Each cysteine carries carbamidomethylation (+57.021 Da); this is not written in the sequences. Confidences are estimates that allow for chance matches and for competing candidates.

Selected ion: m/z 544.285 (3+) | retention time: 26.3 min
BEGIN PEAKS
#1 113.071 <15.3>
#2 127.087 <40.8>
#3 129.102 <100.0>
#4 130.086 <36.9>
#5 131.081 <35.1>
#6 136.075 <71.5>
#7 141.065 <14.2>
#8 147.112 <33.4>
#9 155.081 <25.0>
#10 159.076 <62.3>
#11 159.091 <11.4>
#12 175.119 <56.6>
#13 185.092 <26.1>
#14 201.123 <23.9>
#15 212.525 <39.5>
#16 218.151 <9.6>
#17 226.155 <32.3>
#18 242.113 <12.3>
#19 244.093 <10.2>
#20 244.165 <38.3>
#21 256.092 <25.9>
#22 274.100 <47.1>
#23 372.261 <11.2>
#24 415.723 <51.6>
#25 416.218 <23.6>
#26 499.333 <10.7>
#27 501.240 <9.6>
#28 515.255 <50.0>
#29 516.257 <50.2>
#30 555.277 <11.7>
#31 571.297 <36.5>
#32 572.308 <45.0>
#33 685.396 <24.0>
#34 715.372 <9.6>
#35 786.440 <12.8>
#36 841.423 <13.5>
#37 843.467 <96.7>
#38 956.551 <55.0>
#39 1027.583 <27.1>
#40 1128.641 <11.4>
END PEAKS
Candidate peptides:
- TGDAGTTALGTGERVPK (99%)
Elemental formula: C67H115N21O26 | Bond coverage: 11 of 16 | Residues whose order the peaks leave open: T1-G2, A4-T6, G12-E13, R14-V15
Explained peaks: 147.112 y1, 244.165 y2, 499.333 y4, 685.396 y6, 786.440 y7, 843.467 y8, 956.551 y9, 1027.583 y10, 1128.641 y11, 159.076 b2, 274.100 b3, 129.102 y1-H2O, 130.086 y1-NH3, 226.155 y2-H2O, 141.065 b2-H2O, 256.092 b3-H2O, 131.081 a2, 244.093 int(GDA)

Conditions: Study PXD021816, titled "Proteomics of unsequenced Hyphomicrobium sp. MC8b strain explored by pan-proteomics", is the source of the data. The sample was taken from Hyphomicrobium sp. MC8b. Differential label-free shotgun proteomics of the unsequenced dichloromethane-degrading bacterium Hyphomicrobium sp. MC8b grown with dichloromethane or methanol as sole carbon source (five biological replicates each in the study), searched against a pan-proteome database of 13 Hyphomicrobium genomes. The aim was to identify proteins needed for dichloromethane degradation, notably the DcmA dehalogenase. Recorded for this sample: strain: MC8b; material: cells; medium: mineral minimal medium; time: exponential phase; genome: PRJEB40967. Digested with trypsin. The spectra were recorded on Q Exactive HF.